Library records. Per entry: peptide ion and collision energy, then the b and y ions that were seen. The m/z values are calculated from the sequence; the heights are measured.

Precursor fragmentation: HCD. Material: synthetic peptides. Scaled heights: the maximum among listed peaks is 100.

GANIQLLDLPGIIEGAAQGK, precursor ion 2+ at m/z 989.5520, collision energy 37
129.066 23 b2
147.113 3 y1
204.134 20 y2
243.109 100 b3
332.193 19 y3
356.193 63 b4
403.230 37 y4
474.267 18 y5
484.251 12 b5
520.790 2 y11^2
531.289 66 y6
597.336 13 b6
660.331 41 y7
691.388 3 y14^2
773.415 29 y8
825.446 4 b8
886.499 5 y9
938.531 1 b9
943.521 7 y10
1040.573 73 y11
1092.605 1 b11
1153.658 13 y12
1268.684 10 y13
1381.769 7 y14
1494.853 3 y15

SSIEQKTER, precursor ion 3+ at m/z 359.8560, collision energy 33
175.071 16 b2
175.119 100 y1
203.108 2 y3^2
267.156 5 y4^2
304.162 25 y2
331.185 6 y5^2
387.703 5 b7^2
395.706 7 y6^2
405.209 91 y3
452.248 10 y7^2
495.764 7 y8^2
533.304 73 y4
661.363 67 y5
774.399 5 b7
790.405 89 y6

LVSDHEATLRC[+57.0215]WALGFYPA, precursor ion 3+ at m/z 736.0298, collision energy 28
187.108 100 y2
213.160 1 b2
350.171 8 y3
415.219 1 b4
552.278 2 b5
641.814 1 b11^2
681.320 1 b6
734.854 4 b12^2
752.357 1 b7
770.372 15 b13^2
826.914 11 b14^2
827.906 2 y14^2
855.425 38 b15^2
928.959 49 b16^2
953.949 1 y16^2
1010.491 31 b17^2
1122.590 1 b10

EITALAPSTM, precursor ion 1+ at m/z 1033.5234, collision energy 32
150.058 7 y1
243.134 19 b2
251.106 35 y2
338.138 13 y3
344.182 20 b3
415.219 70 b4
435.191 100 y4
506.228 29 y5
528.303 20 b5
599.340 9 b6

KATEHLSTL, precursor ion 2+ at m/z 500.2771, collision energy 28
132.102 39 y1
200.139 9 b2
233.150 100 y2
320.182 20 y3
340.690 30 b6^2
384.206 77 b7^2
434.730 84 b8^2
567.289 86 b5
570.325 28 y5
680.373 87 b6
767.405 66 b7
800.415 29 y7
868.452 32 b8
871.452 83 y8

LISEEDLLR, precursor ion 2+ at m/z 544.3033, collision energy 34
175.119 5 y1
227.175 11 b2
288.203 2 y2
314.207 1 b3
401.287 9 y3
487.761 1 y8^2
516.314 5 y4
645.357 10 y5
687.320 1 b6
774.399 7 y6
861.431 100 y7
974.515 7 y8

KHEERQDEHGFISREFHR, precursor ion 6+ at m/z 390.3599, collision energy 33
133.584 1 b2^2
156.593 8 y2^2
175.119 93 y1
230.127 9 y3^2
266.161 3 b2
270.140 1 b6^3
312.178 24 y2
315.507 2 y7^3
364.530 3 y8^3
372.699 6 y5^2
383.537 2 y9^3
395.204 2 b3
397.183 5 b9^3
416.215 91 y6^2
429.223 20 y10^3
459.246 14 y3
462.220 7 b7^2
472.237 2 y11^3
472.757 100 y7^2
526.741 4 b8^2
546.291 25 y8^2
574.802 73 y9^2
588.289 12 y4
643.331 5 y10^2

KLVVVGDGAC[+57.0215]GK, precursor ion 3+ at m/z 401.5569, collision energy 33
147.113 16 y1
204.134 29 y2
218.105 2 y4^2
242.186 7 b2
246.615 1 y5^2
304.129 1 y6^2
341.255 27 b3
364.165 63 y3
435.202 13 y4
440.323 100 b4
492.223 50 y5
500.268 5 b10^2
539.392 6 b5
596.413 3 b6
607.250 15 y6
664.272 43 y7
711.440 1 b7
763.340 3 y8
768.461 1 b8